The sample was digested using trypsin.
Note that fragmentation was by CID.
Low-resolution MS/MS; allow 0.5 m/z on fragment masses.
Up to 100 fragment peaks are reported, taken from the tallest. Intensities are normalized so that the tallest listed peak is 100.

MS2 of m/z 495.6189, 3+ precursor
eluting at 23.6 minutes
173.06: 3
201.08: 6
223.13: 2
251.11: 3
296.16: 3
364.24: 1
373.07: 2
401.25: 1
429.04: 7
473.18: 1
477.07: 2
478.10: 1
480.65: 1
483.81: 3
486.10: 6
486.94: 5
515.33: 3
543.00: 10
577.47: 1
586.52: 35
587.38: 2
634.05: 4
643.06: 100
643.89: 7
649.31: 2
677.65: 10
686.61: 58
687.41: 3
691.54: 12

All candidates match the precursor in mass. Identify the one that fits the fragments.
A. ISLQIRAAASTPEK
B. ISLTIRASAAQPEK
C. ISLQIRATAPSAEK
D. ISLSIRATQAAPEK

D

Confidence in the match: very high
Peak labels: y12²⁺ or y6 = 643.06, y13²⁺ = 686.61, y11²⁺ = 586.52, y10²⁺ = 543.00, y13-H2O²⁺ or y13-NH3²⁺ = 677.65, y12³⁺ = 429.04, b2 = 201.08, b3-H2O = 296.16, y5 = 515.33, a2 = 173.06